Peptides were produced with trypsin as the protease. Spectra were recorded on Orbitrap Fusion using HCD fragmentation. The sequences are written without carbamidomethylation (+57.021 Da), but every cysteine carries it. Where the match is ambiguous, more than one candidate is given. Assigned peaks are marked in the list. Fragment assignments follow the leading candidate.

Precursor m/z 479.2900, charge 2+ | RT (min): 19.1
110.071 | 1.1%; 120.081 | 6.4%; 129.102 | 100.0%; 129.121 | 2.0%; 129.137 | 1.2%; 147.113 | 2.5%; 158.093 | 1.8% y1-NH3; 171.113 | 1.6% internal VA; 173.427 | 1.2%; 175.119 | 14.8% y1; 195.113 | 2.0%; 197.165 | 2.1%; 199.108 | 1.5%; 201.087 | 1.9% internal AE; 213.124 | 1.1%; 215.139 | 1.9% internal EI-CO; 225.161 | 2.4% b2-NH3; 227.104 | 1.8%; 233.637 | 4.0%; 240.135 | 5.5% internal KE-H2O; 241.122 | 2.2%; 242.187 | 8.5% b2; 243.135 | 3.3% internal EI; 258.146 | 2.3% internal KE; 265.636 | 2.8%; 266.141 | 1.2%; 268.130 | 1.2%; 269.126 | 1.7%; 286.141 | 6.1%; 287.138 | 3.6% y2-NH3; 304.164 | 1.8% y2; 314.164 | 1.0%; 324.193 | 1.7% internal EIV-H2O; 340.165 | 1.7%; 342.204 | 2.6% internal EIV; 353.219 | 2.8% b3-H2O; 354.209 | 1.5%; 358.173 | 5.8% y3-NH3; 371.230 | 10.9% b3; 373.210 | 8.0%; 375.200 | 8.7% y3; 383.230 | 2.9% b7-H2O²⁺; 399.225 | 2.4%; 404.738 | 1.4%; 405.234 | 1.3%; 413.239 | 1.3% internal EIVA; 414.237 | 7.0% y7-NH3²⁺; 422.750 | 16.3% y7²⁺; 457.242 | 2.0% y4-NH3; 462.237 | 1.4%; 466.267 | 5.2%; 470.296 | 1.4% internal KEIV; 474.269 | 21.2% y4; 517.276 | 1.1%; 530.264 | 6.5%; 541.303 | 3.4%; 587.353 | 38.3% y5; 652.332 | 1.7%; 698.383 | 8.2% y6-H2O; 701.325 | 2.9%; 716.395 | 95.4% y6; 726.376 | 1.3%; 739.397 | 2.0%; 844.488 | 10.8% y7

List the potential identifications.
IKEIVAER
Probability correct: 0.99

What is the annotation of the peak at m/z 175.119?
m/z 175.119 corresponds to y1, i.e. the last residue (R), charge 1+.

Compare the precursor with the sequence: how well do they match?
The error is 0.0 ppm relative to the theoretical m/z of 479.2900.